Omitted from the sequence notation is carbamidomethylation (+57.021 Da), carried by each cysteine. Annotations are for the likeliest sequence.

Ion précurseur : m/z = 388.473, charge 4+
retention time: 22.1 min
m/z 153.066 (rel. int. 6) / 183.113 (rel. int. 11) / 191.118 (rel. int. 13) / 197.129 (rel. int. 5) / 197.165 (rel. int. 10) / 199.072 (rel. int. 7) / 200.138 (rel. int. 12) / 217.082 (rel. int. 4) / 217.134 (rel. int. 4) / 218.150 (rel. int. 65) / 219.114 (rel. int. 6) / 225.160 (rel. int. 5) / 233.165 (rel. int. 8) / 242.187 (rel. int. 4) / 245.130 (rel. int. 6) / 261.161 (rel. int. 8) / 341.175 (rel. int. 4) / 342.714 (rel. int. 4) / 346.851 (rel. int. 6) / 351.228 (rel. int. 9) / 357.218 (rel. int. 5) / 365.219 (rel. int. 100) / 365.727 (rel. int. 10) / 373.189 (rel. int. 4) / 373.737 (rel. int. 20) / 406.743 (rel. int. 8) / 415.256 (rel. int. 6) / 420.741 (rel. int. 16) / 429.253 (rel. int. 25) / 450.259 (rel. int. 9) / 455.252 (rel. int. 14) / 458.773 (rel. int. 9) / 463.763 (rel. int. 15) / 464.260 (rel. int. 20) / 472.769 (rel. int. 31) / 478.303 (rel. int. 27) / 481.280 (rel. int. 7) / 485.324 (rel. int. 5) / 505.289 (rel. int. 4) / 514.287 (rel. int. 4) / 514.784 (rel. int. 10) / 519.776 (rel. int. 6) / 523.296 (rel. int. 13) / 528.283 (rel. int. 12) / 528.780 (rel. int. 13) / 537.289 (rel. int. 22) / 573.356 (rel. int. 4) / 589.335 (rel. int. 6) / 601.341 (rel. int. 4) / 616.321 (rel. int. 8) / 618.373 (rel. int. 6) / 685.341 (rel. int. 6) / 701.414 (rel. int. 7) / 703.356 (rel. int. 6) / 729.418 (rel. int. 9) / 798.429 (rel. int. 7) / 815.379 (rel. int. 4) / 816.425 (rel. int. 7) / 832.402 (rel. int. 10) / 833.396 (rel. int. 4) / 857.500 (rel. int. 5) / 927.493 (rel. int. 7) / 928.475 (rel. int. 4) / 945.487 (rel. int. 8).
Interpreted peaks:
183.11 → y3^2+
191.12 → int(FA-CO)
199.07 → int(SE-H2O)
200.14 → y2-H2O
217.08 → int(SE)
217.13 → int(PF-CO)
218.15 → y2
219.11 → int(FA)
225.16 → b2-NH3
233.17 → int(IF-CO)
242.19 → b2
245.13 → int(PF)
261.16 → int(IF)
365.22 → y3
373.19 → int(PFQ)
420.74 → b7-NH3^2+
429.25 → b7^2+
463.76 → b8-H2O^2+
464.26 → b8-NH3^2+
472.77 → b8^2+
478.30 → y4
485.32 → b4
528.28 → b9-H2O^2+
528.78 → b9-NH3^2+
537.29 → b9^2+
589.34 → y5-H2O
857.50 → b7
Sequence: KLSRPFQSEIFAK [99%]
PTMs: none
Formula: C72H115N19O19
Calculated monoisotopic mass: 1549.8617 Da
Cleavages seen: 7 of 12
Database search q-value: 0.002
Precursor neutral mass: 1549.863 Da

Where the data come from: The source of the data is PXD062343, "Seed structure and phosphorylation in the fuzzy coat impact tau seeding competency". This sample is of Homo sapiens origin. The study asks how tau filament core structure and phosphorylation of the disordered fuzzy coat affect tau seeding in primary neurons and mice. For the proteomics part, tau was phosphorylated in vitro with single kinases (CK1 delta, GSK3 beta, SAPK4) or a combination of all three. Excised gel bands were analysed by LC-MS/MS to map phosphorylation sites against untreated tau, with one run per treatment. Recorded for this sample: treatment: SAPK4 (MAPK13) kinase. Cleavage enzyme: trypsin. How were the spectra acquired? On Orbitrap Exploris 480, using HCD.